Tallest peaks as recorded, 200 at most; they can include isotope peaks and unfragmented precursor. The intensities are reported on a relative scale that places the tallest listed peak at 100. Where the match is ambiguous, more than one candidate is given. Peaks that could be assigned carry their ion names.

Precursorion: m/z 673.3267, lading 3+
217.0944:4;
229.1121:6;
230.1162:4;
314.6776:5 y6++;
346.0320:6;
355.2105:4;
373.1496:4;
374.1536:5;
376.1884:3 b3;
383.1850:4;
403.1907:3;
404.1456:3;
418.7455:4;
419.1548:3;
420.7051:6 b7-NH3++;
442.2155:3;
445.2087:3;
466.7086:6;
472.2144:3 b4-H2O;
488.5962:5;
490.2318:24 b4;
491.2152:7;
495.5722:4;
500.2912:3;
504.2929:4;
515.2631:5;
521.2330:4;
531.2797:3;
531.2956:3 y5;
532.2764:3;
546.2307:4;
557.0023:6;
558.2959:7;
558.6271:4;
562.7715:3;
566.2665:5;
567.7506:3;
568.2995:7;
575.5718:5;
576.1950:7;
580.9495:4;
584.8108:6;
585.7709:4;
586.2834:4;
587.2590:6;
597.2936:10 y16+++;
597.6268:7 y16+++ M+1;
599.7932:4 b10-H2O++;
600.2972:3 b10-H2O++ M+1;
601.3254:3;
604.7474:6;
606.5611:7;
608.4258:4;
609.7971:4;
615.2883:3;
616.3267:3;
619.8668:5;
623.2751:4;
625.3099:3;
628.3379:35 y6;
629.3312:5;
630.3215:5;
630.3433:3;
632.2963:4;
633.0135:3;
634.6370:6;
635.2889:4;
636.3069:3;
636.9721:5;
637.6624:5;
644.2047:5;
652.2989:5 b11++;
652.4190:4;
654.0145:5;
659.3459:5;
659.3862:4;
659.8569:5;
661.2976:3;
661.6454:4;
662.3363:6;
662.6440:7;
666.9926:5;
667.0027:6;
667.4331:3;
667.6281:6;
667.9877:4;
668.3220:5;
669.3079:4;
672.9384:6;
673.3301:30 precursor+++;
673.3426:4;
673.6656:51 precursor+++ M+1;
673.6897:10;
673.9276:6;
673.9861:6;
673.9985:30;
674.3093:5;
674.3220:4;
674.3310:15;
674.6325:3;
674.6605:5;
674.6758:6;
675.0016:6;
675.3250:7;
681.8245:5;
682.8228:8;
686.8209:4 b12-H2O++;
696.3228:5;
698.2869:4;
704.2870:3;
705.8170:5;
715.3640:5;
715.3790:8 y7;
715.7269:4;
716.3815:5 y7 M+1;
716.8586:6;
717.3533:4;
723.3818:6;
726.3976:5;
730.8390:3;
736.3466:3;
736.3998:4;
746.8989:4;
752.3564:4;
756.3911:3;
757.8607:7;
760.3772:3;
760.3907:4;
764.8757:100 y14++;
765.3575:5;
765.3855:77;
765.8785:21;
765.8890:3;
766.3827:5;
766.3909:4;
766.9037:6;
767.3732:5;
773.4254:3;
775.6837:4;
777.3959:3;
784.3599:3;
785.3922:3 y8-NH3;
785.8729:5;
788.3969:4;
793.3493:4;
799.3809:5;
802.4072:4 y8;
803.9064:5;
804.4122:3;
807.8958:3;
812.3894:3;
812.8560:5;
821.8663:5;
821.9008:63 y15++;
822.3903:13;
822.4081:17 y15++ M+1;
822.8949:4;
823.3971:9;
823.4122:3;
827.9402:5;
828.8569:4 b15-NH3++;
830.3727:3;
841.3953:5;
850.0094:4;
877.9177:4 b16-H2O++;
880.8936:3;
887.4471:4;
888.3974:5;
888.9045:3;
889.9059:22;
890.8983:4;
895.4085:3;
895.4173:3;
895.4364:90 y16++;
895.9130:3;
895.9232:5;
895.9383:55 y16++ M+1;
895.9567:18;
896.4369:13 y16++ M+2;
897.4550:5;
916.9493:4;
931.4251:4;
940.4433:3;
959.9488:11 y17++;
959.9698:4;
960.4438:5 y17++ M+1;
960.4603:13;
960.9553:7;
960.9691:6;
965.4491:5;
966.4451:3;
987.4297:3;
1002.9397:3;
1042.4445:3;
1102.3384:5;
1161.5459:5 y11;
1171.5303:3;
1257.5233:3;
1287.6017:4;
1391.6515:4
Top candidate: VEFNPNRPDFSSPEGVAR
Match probability: 90%
Calculated monoisotopic mass: 2016.9654 Da | Matched intensity: 38% | Bond coverage: 9 of 17 | Observed mass: 2016.958 Da

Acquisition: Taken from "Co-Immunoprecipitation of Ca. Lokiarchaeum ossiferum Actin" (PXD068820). Sample source (organism): Candidatus Lokiarchaeum ossiferum. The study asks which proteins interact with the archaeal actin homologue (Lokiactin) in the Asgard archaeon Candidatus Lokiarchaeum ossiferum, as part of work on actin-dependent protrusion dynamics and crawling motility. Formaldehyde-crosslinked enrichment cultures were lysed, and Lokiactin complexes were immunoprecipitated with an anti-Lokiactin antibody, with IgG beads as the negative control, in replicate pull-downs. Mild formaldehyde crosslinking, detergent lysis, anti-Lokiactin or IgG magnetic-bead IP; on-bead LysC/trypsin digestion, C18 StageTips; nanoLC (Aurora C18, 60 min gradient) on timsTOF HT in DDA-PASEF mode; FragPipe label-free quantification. Experimental condition: material: formaldehyde-crosslinked cell lysate; treatment: IgG beads (control); extract: immunoprecipitation, on-bead digest. Digestion enzyme: trypsin. Instrument: timsTOF HT.